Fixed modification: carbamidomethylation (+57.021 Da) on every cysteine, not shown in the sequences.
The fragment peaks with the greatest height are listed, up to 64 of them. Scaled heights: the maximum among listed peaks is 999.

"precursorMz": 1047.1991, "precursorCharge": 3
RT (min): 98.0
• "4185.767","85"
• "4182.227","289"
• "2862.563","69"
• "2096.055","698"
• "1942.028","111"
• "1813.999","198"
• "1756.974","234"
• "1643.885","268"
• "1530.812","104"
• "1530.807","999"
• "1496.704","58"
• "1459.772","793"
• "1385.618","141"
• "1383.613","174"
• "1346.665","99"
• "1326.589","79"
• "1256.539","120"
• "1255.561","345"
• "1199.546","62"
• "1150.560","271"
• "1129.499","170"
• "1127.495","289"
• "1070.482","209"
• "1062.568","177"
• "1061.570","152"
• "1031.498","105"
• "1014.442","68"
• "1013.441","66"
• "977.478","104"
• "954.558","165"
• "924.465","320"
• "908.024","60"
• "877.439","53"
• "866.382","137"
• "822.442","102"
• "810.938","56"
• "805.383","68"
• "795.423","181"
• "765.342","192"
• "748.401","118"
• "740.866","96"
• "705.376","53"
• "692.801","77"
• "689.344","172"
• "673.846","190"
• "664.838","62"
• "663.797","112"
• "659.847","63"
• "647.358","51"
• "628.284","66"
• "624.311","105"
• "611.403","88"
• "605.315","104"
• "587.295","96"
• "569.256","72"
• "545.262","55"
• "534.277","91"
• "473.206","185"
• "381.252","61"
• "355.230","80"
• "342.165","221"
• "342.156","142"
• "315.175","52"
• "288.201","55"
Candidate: IPENLEIEPEPVVAIIGAGAGGFTCADMLR (secure)
Molecular formula: C138H223N35O44S2
Mass error: +0.8 ppm
Cleavages seen: 15 of 29
Measured neutral mass: 3138.575 Da
Residues whose order the peaks leave open: I1-V13, D27-M28, L29-R30
Identified fragments:
  288.201 y(2)
  534.277 y(4)
  587.295 y(5)-H2O
  605.315 y(5)
  628.284 y(12)++
  663.797 y(13)++
  765.342 y(6)
  805.383 y(16)++
  866.382 y(7)
  1013.441 y(8)
  1014.442 y(8) isotope
  1070.482 y(9)
  1127.495 y(10)
  1255.561 y(12)
  1326.589 y(13)
  1383.613 y(14)
  1459.772 b(13)
  1496.704 y(15)
  1530.807 b(14)
  1643.885 b(15)
  1756.974 b(16)
  1813.999 b(17)
  1942.028 b(19)

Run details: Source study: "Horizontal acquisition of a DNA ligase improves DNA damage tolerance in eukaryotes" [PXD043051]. The sample material stems from Adineta vaga. Sample details: material: whole animal soluble protein extract. The proteins were cleaved with trypsin. For these measurements the instrument was timsTOF Pro.